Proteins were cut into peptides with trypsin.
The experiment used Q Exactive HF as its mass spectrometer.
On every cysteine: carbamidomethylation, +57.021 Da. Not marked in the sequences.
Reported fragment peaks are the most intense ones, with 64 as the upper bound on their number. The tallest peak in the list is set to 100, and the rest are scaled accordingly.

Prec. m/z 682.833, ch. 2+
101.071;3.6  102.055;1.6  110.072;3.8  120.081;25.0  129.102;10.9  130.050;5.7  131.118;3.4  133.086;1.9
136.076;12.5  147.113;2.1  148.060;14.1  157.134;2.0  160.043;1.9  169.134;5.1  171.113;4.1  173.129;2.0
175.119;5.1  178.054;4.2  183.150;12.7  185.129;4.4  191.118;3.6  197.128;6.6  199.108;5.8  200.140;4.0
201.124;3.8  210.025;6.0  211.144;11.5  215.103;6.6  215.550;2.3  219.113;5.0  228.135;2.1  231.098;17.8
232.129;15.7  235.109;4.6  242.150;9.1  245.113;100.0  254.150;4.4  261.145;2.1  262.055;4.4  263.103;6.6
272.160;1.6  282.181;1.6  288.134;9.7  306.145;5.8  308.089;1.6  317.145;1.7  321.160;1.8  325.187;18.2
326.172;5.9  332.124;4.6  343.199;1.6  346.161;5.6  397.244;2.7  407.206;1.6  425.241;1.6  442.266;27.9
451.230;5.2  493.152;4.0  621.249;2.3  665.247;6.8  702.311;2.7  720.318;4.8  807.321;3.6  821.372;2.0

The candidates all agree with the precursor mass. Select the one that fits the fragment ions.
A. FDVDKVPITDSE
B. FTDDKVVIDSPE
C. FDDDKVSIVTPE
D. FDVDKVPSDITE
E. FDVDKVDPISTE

FDDDKVSIVTPE, choice C.

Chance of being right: 99%
Annotated peaks: 245.113 [y2], 120.081 [immonium F], 148.060 [y1], 263.103 [b2], 130.050 [y1-H2O], 346.161 [y3], 720.318 [b6], 235.109 [a2], 493.152 [b4], 702.311 [b6-H2O], 621.249 [b5], 343.199 [internal DKV], 102.055 [immonium E]